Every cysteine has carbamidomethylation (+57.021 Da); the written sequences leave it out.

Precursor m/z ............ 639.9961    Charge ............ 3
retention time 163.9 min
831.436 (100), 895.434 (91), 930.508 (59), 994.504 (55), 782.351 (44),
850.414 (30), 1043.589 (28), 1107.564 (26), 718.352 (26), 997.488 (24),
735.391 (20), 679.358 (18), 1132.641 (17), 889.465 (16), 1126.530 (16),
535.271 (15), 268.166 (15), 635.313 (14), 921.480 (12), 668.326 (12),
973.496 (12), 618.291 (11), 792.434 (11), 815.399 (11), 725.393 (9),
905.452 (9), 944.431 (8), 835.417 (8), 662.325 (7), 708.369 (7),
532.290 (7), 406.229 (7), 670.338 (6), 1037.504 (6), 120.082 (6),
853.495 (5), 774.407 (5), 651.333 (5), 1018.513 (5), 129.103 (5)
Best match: FKGQAFIEFDSIESATK - high
Calculated monoisotopic mass: 1916.9520 Da
Bonds covered: 8 of 16
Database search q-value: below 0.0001
Protein: Nucleolar phosphoprotein nucleolin, putative (BN1205_084960, B6KL12)
Species: Toxoplasma gondii
Precursor neutral mass: 1916.966 Da
Stretches of unproven order: F1-A5, S11-I12, S14-K17
Labelled peaks: 850.414 y8+, 718.352 y7-NH3+, 997.488 y9+, 735.391 y7+, 679.358 b6+, 1126.530 y10+, 535.271 y5+, 921.480 b8+, 792.434 b7+, 662.325 b6-NH3+, 532.290 b5+, 406.229 y4+, 120.082 immonium F, 129.103 y1-H2O+

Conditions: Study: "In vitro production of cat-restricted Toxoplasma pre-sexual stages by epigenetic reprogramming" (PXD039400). Species in the dataset: Homo sapiens and Toxoplasma gondii RH. Sample details: strain: RH AP2XII-1 mAID / AP2XI-2 mAID; material: infected human foreskin fibroblast cells; genotype: AP2XII-1 and AP2XI-2 conditional double knockdown (auxin-inducible degron); treatment: indole-3-acetic acid (AP2 depletion); time: 48 h; medium: DMEM with 10% fetal bovine serum. Proteolytic enzyme: trypsin. The mass spectrometer was Q Exactive HF.